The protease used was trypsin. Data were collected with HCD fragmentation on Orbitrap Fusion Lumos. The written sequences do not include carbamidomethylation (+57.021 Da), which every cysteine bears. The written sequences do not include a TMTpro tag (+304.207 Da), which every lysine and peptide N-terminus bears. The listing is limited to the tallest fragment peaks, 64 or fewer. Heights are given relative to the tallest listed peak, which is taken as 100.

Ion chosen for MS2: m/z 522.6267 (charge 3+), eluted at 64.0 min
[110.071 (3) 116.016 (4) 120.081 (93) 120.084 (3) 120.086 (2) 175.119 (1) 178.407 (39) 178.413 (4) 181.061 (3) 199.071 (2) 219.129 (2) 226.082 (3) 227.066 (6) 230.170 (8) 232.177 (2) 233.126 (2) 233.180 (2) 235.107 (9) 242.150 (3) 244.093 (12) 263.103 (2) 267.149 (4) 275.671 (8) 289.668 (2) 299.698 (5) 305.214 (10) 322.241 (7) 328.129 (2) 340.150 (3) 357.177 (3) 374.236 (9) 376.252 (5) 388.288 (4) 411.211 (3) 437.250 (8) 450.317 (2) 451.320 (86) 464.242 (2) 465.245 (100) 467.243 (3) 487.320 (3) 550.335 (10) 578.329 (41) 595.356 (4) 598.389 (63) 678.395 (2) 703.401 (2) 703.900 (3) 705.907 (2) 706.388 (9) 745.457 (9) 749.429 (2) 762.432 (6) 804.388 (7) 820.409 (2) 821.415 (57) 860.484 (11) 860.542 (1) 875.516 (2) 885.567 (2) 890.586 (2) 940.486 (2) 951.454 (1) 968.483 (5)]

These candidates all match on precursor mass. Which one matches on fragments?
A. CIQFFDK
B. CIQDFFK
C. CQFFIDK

Select B (CIQDFFK). How many b and y ions does each candidate match? 5 for A, 10 for B and 2 for C.

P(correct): 99%
Explained peaks: 451.320: y(1), 598.389: y(2), 299.698: y(2)^2+, 745.457: y(3), 860.484: y(4), 465.245: b(1), 578.329: b(2), 706.388: b(3), 821.415: b(4), 968.483: b(5), 804.388: b(4)-NH3, 951.454: b(5)-NH3, 437.250: a(1), 550.335: a(2), 678.395: a(3), 940.486: a(5), 235.107: int(DF-CO), 242.150: int(IQ), 244.093: int(QD), 263.103: int(DF), 357.177: int(IQD), 120.081: F immonium, 305.214: tag ion